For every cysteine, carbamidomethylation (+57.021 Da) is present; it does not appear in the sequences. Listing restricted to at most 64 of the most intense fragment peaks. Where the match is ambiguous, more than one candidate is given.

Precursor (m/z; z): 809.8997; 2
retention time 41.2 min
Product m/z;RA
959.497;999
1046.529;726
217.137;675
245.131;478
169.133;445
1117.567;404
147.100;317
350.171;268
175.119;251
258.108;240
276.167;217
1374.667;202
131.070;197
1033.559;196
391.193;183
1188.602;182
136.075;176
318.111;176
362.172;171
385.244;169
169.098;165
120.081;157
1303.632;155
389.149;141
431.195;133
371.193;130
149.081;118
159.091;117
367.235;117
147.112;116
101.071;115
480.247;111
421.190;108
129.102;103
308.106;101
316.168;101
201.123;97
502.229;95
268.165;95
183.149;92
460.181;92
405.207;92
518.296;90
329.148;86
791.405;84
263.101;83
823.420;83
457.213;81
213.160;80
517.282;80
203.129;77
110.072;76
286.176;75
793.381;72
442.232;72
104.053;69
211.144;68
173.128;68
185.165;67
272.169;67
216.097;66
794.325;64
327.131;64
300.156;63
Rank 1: LMADAASPACILETR (confidence 99%)
Modifications: only the fixed ones
Molecular formula: C67H115N19O23S2
Calculated mass: 1617.7855 Da
Mass error: -0.4 ppm
Matched intensity: 54%
Cleavages seen: 11 of 14
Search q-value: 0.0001
Precursor neutral mass: 1617.785 Da
Order not fixed by the main ion series: L1-M2, P8-A9, C10-I11
Peak labels:
175.119 y1
276.167 y2
405.207 y3
518.296 y4
791.405 y6
959.497 y8
480.247 y8++
1046.529 y9
1117.567 y10
1188.602 y11
1303.632 y12
1374.667 y13
245.131 b2
316.168 b3
431.195 b4
502.229 b5
217.137 a2
169.098 int PA
258.108 int ADA
318.111 int MAD
329.148 int ADAA
389.149 int MADA
104.053 imm. M

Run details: Organism(s): Arabidopsis thaliana. Conditions of this sample: material: anthers; time: flower stage 12-15; genotype: wild type; extract: anti-FLAG immunoprecipitation. The protein sample was treated with trypsin for digestion. Instrument used: LTQ. Fragmentation used: HCD.